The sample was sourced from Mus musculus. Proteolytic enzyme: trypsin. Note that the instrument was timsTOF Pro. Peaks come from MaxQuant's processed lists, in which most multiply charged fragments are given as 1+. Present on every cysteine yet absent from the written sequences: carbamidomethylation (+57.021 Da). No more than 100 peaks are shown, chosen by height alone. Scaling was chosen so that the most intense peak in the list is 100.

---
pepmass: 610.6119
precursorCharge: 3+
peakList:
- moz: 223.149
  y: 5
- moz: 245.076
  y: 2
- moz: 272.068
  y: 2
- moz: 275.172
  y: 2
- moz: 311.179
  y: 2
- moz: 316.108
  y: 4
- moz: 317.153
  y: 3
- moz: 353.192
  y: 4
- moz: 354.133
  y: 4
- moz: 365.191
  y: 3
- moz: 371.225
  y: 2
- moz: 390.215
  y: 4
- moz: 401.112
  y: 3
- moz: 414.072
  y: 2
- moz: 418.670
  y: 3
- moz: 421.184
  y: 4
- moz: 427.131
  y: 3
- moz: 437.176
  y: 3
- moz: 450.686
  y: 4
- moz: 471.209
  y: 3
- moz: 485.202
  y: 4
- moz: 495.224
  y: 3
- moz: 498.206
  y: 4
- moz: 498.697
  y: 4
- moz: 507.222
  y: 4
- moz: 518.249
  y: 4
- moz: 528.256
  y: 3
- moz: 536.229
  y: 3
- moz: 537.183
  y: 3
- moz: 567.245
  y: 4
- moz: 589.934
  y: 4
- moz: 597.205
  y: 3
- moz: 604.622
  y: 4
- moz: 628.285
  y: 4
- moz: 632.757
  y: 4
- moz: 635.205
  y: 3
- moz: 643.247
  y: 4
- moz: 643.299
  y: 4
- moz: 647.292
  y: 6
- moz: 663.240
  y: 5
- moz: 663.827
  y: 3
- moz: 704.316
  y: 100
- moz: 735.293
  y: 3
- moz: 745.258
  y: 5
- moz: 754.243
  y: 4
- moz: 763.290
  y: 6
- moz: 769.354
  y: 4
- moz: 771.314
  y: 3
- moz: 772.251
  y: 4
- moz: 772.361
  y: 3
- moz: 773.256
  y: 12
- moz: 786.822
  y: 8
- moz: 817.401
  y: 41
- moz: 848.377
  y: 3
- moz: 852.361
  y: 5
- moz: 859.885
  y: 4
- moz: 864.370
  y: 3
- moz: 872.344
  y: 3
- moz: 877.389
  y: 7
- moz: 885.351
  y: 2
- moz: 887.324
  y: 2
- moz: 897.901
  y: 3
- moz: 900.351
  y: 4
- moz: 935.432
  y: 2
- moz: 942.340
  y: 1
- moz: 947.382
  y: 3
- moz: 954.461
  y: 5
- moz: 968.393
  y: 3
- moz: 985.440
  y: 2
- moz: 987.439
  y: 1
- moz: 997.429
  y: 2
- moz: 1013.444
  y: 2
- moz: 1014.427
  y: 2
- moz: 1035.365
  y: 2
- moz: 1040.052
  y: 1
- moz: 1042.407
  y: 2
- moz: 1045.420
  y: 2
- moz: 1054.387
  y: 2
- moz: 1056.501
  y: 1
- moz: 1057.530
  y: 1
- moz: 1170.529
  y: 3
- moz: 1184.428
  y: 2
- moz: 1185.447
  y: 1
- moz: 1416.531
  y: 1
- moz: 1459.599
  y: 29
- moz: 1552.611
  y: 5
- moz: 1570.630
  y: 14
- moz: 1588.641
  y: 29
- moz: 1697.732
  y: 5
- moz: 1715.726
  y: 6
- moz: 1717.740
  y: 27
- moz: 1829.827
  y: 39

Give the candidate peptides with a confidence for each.
1. LKECEDTHLGEEVDR - confident

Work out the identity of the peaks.
internal ED 245.076
b3 371.225
b8-H2O(2+) 498.206
b8-NH3(2+) 498.697
b8(2+) 507.222
y4 518.249
y9(2+) 528.256
y5 647.292
y6 704.316
y7 817.401
y8 954.461
a8 985.440
b8 1013.444
y10 1170.529
y12 1459.599
y13-H2O 1570.630
y13 1588.641
prec 1829.827

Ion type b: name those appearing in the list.
b3 and b8.

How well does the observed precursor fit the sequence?
The error is -6.7 ppm, given a calculated m/z of 610.6160.

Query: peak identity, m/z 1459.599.
m/z 1459.599 is due to y12, that is, the last 12 residues (CEDTHLGEEVDR), charge 1+.